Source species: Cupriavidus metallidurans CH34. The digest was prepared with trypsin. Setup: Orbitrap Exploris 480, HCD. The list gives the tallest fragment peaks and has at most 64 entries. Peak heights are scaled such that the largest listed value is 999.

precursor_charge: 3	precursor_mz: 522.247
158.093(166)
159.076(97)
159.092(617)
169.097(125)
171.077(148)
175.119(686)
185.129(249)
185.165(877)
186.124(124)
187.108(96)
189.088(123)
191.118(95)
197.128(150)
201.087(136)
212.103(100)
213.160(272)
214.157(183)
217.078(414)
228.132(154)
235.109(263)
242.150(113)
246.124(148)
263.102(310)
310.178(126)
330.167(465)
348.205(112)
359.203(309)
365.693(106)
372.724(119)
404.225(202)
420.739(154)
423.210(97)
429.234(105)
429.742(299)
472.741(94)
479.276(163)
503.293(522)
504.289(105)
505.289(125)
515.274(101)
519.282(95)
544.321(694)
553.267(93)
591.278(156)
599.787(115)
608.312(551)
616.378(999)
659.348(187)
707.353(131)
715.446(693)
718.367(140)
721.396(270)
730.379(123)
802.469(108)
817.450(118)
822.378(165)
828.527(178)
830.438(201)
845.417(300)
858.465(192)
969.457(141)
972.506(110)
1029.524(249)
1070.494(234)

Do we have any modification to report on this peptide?
No, none to report.

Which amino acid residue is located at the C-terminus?
Residue: arginine (R).

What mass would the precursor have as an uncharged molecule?
Take the m/z, subtract 1.00728, multiply what remains by 3, and you get 1563.719 Da.

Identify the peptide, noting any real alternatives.
  FDSWGNHINYGVR (0.99)

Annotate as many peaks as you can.
175.119 y1; 159.092 Imm-W; 608.312 y5; 263.102 b2; 721.396 y6; 235.109 a2; 1029.524 y9; 858.465 y7; 158.093 y1-17; 591.278 y5-17; 599.787 y10-17^2+; 972.506 y8; 515.274 y9^2+
Likely also present: TDIVIVSAAR, charge 2, m/z 522.80; its peaks: 330.167 b3; 404.225 y4; 429.234 b4; 503.293 y5; 616.378 y6; 715.446 y7; 828.527 y8